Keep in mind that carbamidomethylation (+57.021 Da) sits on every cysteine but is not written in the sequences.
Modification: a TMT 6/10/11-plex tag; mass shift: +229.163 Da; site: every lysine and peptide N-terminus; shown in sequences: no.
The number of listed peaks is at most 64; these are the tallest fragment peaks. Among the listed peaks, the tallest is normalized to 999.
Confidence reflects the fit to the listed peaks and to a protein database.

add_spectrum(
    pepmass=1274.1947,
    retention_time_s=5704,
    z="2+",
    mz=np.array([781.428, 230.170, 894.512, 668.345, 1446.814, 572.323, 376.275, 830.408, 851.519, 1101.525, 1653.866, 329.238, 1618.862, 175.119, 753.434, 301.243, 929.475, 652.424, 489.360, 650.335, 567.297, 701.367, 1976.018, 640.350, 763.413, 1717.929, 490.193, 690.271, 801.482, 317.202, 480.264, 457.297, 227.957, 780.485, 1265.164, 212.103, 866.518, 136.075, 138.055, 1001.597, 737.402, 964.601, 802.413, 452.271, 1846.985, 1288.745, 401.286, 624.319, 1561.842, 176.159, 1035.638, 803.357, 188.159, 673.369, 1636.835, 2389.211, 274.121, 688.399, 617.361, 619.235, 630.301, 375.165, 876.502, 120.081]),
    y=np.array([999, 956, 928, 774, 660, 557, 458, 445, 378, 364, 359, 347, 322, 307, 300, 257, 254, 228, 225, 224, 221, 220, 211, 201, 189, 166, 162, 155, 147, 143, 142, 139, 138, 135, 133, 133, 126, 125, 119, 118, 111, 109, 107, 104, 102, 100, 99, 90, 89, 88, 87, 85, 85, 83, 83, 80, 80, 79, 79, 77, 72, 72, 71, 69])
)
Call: SYSTLLPNYDEAIAQYLK, 0.99
PTMs: only the fixed ones
Elemental formula: C112[13C]8H185N23[15N]2O35
Calculated mass: 2546.3674 Da
Matched intensity: 56%
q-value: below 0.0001
Observed mass: 2546.375 Da
Order not shown by the fragments: P7-E11
Fragment assignments: {"immonium Y": 136.075, "int PN": 212.103, "intact tag": 230.170, "b1": 317.202, "int PNY": 375.165, "y1": 376.275, "a2": 452.271, "b2": 480.264, "y2": 489.360, "int PNYD": 490.193, "b3": 567.297, "int PNYDE": 619.235, "a4": 640.350, "b4-H2O": 650.335, "y3": 652.424, "b4": 668.345, "int PNYDEA": 690.271, "a5": 753.434, "b5-H2O": 763.413, "y4": 780.485, "b5": 781.428, "y5": 851.519, "a6": 866.518, "b6-H2O": 876.502, "b6": 894.512, "y6": 964.601, "y7": 1035.638, "y12-NH3": 1636.835, "y12": 1653.866}

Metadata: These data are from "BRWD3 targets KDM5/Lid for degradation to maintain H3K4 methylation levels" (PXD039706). Origin (species): Drosophila melanogaster. Sample details: material: embryos; time: 18-24 h after egg laying; extract: anti-HA immunoprecipitation; mixed conditions: BRWD3-HA IP and Oregon-R control IP, 3 replicates each. Proteolytic enzyme: trypsin. Tandem mass spectra were obtained on Orbitrap Fusion by means of HCD fragmentation.